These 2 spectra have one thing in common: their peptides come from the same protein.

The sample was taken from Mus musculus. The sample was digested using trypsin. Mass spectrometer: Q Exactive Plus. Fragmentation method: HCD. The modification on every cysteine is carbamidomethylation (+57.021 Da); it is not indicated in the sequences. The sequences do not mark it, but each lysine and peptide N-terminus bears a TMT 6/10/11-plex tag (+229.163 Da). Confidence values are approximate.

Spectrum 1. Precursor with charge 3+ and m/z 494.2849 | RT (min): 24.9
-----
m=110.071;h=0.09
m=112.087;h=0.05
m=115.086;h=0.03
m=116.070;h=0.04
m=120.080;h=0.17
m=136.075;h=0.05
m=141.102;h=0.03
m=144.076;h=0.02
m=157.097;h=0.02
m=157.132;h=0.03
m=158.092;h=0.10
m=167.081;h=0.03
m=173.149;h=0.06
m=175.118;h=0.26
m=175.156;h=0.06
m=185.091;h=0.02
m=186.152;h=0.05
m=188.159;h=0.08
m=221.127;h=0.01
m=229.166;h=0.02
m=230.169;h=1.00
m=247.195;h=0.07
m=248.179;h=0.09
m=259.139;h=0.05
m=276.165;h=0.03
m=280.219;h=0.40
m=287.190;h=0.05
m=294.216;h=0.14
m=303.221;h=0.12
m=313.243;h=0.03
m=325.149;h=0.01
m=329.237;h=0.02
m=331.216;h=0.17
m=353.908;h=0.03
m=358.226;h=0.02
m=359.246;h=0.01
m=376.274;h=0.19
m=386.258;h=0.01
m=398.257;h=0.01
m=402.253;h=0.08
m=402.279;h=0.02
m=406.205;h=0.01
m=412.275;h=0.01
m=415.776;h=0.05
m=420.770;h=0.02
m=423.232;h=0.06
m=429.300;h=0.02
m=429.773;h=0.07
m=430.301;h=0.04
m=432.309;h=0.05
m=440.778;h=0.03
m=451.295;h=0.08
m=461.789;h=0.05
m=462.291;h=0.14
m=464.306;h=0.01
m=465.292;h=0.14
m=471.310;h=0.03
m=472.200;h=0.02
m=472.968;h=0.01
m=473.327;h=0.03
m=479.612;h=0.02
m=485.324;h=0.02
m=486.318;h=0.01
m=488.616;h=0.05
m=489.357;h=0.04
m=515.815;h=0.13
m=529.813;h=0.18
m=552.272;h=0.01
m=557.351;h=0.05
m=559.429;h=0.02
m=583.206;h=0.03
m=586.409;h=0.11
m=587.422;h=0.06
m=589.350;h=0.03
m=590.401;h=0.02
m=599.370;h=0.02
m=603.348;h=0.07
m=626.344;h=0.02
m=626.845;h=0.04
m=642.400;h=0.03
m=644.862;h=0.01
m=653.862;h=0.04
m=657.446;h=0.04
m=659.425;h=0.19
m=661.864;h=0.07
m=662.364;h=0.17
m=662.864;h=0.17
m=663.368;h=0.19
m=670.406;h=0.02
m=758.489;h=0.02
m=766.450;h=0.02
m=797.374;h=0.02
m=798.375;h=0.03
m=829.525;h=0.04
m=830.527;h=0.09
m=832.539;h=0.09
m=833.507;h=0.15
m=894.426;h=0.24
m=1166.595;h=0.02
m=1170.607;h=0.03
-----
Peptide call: KPSSAEFTR
Assignment confidence: 0.99
Competing matches: none found
Fragment ions: y1 (175.118), y2 (276.165), y3 (423.232), y4 (552.272), y7 (797.374), y8 (894.426), b1 (587.422), b1²⁺ (294.216), b3²⁺ (386.258), b4²⁺ (429.773), b5²⁺ (465.292), b6²⁺ (529.813), b7²⁺ (603.348), y1-NH3 (158.092), y2-NH3 (259.139), y3-NH3 (406.205), b4-H2O²⁺ (420.770), b8-H2O²⁺ (644.862), a1 (559.429), int. PSSAE (472.200), Imm-R-NH3 (112.087), Imm-F (120.080), tag ion (230.169)

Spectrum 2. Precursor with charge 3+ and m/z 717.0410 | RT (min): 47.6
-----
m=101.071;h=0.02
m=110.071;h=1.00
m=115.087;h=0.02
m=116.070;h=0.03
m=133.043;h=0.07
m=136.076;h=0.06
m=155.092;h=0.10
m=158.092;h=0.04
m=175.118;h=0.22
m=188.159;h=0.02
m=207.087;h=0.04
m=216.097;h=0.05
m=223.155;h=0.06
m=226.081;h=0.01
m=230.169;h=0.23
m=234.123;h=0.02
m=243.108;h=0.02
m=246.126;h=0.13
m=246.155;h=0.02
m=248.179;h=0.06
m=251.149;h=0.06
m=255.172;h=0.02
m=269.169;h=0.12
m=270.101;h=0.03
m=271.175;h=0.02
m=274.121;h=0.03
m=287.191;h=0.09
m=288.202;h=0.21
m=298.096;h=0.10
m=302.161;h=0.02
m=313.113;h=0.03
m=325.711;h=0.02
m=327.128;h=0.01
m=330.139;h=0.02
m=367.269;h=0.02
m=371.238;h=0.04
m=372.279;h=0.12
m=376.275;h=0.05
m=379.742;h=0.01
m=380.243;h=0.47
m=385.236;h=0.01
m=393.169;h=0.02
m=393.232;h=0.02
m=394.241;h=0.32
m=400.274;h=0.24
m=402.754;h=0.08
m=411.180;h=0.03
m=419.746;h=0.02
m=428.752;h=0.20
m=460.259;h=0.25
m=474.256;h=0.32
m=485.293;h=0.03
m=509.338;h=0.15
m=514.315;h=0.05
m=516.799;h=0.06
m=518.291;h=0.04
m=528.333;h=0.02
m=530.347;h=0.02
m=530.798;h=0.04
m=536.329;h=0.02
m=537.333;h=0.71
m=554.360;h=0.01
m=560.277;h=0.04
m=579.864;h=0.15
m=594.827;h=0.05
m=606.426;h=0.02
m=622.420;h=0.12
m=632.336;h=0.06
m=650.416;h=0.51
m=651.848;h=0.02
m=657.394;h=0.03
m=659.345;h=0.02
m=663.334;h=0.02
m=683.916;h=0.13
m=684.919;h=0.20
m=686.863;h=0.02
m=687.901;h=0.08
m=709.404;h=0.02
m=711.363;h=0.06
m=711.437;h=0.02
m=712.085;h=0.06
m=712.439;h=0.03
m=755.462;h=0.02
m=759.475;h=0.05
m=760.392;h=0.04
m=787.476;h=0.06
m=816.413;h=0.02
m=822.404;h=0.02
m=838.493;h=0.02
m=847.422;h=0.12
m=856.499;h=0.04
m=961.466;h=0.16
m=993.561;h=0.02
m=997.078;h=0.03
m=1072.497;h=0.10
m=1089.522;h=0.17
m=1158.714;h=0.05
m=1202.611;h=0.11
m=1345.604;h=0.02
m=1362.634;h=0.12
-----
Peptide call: GIHLHCIQNSQNTELR
Assignment confidence: 0.99
Competing matches: none found
Fragment ions: y1 (175.118), y2 (288.202), y4 (518.291), y5 (632.336), y6 (760.392), y7 (847.422), y8 (961.466), y9 (1089.522), y10 (1202.611), y11 (1362.634), b1 (287.191), b2 (400.274), b3 (537.333), b3²⁺ (269.169), b4 (650.416), b4²⁺ (325.711), b5 (787.476), b5²⁺ (394.241), b6²⁺ (474.256), b7²⁺ (530.798), b8²⁺ (594.827), b9²⁺ (651.848), b12²⁺ (816.413), y1-NH3 (158.092), y2-NH3 (271.175), y9-NH3 (1072.497), y11-NH3 (1345.604), b5-H2O²⁺ (385.236), a2 (372.279), a3 (509.338), a4 (622.420), a5 (759.475), precursor-NH3³⁺ (711.363), int. SQ (216.097), int. IH-CO (223.155), int. QN (243.108), int. CI-CO (246.126), int. IH (251.149), int. HC-CO (270.101), int. CI (274.121), int. HC (298.096), int. QNS (330.139), int. LHC (411.180), Imm-Q (101.071), Imm-H (110.071), Imm-C(cam) (133.043), tag ion (230.169)

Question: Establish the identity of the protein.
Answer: Protein SLX4IP (Slx4ip, Q9D7Y9).

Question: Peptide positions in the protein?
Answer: KPSSAEFTR (64-72), GIHLHCIQNSQNTELR (93-108).

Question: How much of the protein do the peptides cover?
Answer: The coverage comes to 25 of 413 residues, or 6%.